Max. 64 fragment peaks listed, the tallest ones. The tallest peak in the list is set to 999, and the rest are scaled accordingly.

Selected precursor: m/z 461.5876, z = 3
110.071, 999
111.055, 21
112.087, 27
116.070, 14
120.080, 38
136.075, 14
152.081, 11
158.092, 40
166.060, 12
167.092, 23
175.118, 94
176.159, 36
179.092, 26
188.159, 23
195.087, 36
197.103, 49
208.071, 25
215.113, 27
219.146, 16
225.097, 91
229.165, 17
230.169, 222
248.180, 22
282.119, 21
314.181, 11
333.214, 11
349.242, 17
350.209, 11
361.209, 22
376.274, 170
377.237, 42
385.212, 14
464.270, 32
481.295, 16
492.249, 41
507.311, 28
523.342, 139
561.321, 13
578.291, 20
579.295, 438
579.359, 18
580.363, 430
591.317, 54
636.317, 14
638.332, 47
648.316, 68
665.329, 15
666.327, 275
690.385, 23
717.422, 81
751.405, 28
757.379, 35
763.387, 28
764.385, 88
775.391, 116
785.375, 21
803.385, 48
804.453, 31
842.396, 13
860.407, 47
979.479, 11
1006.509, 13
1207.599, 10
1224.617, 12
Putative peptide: (tmt)-FSDSHGFK(tmt), 99%
PTMs: a TMT 6/10/11-plex tag on the N-terminus and a TMT 6/10/11-plex tag on K8
Elemental formula: C58[13C]8H97N13[15N]2O17
Calculated monoisotopic mass: 1381.7396 Da
Precursor error: +1.0 ppm
Share of listed intensity explained: 79%
Bonds covered: 7 of 7
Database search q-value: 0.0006
Neutral mass: 1381.741 Da
Residues whose order the peaks leave open: none
Identified fragments:
110.071, 999 [imm(H)]
111.055, 21 [n/a]
112.087, 27 [n/a]
116.070, 14 [n/a]
120.080, 38 [imm(F)]
136.075, 14 [n/a]
152.081, 11 [n/a]
158.092, 40 [n/a]
166.060, 12 [n/a]
167.092, 23 [HG-CO internal]
175.118, 94 [n/a]
176.159, 36 [n/a]
179.092, 26 [n/a]
188.159, 23 [n/a]
195.087, 36 [HG internal]
197.103, 49 [SH-CO internal]
208.071, 25 [n/a]
215.113, 27 [n/a]
219.146, 16 [n/a]
225.097, 91 [SH internal]
229.165, 17 [n/a]
230.169, 222 [cleaved tag]
248.180, 22 [n/a]
282.119, 21 [SHG internal]
314.181, 11 [n/a]
333.214, 11 [n/a]
349.242, 17 [a1]
350.209, 11 [n/a]
361.209, 22 [n/a]
376.274, 170 [y1]
377.237, 42 [b1]
385.212, 14 [n/a]
464.270, 32 [b2]
481.295, 16 [n/a]
492.249, 41 [n/a]
507.311, 28 [n/a]
523.342, 139 [y2]
561.321, 13 [n/a]
578.291, 20 [n/a]
579.295, 438 [b3]
579.359, 18 [n/a]
580.363, 430 [y3]
591.317, 54 [n/a]
636.317, 14 [n/a]
638.332, 47 [a4]
648.316, 68 [b4-H2O]
665.329, 15 [n/a]
666.327, 275 [b4]
690.385, 23 [n/a]
717.422, 81 [y4]
751.405, 28 [n/a]
757.379, 35 [n/a]
763.387, 28 [n/a]
764.385, 88 [n/a]
775.391, 116 [a5]
785.375, 21 [b5-H2O]
803.385, 48 [b5]
804.453, 31 [y5]
842.396, 13 [b6-H2O]
860.407, 47 [b6]
979.479, 11 [n/a]
1006.509, 13 [y7]
1207.599, 10 [n/a]
1224.617, 12 [n/a]

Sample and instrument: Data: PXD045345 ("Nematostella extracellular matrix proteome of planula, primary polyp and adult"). The origin of the sample is Nematostella vectensis. Sample details: material: decellularized mesoglea (extracellular matrix). Proteins were subjected to digestion with trypsin. Note that the instrument was Q Exactive.